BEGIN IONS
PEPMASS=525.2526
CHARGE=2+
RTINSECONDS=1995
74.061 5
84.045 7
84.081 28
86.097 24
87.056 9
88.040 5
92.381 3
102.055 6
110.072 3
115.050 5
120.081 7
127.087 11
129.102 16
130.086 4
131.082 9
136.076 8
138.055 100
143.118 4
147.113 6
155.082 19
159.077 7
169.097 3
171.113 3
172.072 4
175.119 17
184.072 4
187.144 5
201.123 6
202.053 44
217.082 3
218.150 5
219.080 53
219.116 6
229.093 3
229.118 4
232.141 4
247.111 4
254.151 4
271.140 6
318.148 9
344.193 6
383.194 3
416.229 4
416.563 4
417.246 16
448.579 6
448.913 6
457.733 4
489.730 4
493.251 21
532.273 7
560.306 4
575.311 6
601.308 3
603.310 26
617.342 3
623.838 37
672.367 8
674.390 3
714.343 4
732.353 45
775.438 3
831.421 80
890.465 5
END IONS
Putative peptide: AM[Oxidation]VEADLER
Confidence: firm, 99%
Mods: oxidation on M2 | Chemical formula: C42H72N12O17S | Calculated monoisotopic mass: 1048.4859 Da | Precursor mass error: +4.5 ppm | Share of listed intensity explained: 45% | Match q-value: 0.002 | Source protein: Tropomyosin isoforms c/e (lev-11, Q27249) | Peptide ends: one end was not made by the enzyme | Residues the ladder does not order: L7-E8
Matched peaks:
m/z 84.045: imm(E-H2O)
m/z 86.097: imm(L/I)
m/z 88.040: imm(D)
m/z 102.055: imm(E)
m/z 155.082: b2-CH4SO
m/z 175.119: y1
m/z 219.080: b2
m/z 254.151: b3-CH4SO
m/z 318.148: b3
m/z 383.194: b4-CH4SO
m/z 417.246: y3
m/z 457.733: y8-CH4SO++
m/z 489.730: y8++
m/z 493.251: precursor-CH4SO++
m/z 532.273: y4
m/z 603.310: y5
m/z 714.343: y6-H2O
m/z 732.353: y6
m/z 831.421: y7

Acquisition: The origin of the sample is Caenorhabditis elegans. Worms lysed in urea, trypsin digested, diGly (K-ε-GG) antibody enrichment of Ub-peptides, C18 StageTip cleanup, label-free LC-MS/MS on Q Exactive Plus. Conditions of this sample: material: whole worms; genotype: wild type; time: day 5 of adulthood; extract: diGly (K-ε-GG) peptide enrichment; treatment: vector RNAi (control). Proteolysis: trypsin. Ion dissociation was performed by HCD.